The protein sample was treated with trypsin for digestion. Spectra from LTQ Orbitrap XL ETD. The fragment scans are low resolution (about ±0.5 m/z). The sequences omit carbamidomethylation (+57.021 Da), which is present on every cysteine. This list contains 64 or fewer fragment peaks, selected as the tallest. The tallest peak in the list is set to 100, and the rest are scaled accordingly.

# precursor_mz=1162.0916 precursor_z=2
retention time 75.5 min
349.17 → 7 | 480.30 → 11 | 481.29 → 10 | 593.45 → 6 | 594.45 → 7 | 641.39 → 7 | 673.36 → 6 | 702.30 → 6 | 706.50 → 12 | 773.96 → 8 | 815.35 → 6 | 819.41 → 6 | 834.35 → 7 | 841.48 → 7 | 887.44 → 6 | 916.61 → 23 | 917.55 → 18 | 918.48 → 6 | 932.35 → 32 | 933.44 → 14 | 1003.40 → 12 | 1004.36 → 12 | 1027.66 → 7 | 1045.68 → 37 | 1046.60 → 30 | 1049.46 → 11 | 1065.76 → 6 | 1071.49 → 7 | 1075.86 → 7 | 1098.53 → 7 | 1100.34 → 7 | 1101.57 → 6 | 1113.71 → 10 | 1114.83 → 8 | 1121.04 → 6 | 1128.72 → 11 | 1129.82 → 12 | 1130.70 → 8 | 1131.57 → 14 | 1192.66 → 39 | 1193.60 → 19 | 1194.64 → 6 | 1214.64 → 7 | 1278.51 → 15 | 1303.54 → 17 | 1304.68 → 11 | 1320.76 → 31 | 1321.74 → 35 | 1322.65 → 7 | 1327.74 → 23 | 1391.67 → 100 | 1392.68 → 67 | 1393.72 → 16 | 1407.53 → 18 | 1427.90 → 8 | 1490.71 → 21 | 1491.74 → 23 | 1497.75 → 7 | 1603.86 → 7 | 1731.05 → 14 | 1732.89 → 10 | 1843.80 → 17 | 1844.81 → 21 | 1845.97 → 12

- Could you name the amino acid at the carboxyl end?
  That is lysine (K).

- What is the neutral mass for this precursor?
  Taking the proton mass 1.00728 off the m/z and then multiplying by 2 gives 2322.169 Da.

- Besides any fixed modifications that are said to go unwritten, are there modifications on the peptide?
  Yes. Modification(s): oxidation on M11.

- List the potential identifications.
  CMGLEELVAQM[Oxidation]EPLLIYAVK (very strong)

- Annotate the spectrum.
  1391.67	y12
1392.68	y12 13C
1192.66	y10
1045.68	y9
932.35	b8
1320.76	y11
1046.60	y9 13C
916.61	y8
1491.74	y13 13C
1490.71	y13
1844.81	y16-NH3
1193.60	y10 13C
1407.53	b12
1303.54	y11-NH3
1843.80	b16
1278.51	b11
1131.57	b10
933.44	b8 13C
1003.40	b9
706.50	y6
1845.97	y16-NH3 13C
1304.68	y11-NH3 13C
480.30	y4
1732.89	y15
1603.86	y14
1027.66	y9-H2O
349.17	b3
819.41	y7
702.30	b6-H2O
593.45	y5
815.35	b7-H2O